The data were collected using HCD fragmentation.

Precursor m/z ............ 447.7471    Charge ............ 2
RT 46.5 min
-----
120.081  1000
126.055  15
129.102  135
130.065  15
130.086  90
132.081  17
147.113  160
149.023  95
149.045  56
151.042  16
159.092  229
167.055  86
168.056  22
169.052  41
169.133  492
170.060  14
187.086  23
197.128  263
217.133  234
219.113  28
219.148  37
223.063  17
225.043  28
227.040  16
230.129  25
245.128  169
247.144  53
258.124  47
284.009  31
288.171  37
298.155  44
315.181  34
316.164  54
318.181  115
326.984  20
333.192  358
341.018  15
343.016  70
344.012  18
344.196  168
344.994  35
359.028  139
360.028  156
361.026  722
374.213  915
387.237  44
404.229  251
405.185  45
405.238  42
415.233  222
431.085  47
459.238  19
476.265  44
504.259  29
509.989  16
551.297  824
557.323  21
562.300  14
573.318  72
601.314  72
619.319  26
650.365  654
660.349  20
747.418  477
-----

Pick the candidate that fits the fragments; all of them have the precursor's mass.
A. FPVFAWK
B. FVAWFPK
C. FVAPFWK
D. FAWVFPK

A: FPVFAWK. b and y ions matched: 10 for A, 6 for B, 8 for C and 6 for D.

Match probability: 99%
Fragment matches: imm. F at 120.08 | y6^2 at 374.21 | y4 at 551.30 | y5 at 650.37 | internal-PV-28 at 169.13 | y6 at 747.42 | y2 at 333.19 | internal-PV at 197.13 | y3 at 404.23 | a2 at 217.13 | imm. W at 159.09 | internal-PVFA at 415.23 | b2 at 245.13 | b3 at 344.20 | y1 at 147.11 | y1-18 at 129.10 | internal-VFA at 318.18 | y1-17 at 130.09 | internal-PVFAW at 601.31 | y2-17 at 316.16 | internal-VF at 247.14 | internal-AW at 258.12 | internal-VF-28 at 219.15 | y2-18 at 315.18 | internal-VFAW at 504.26 | internal-FA at 219.11 | internal-AW-28 at 230.13 | b5 at 562.30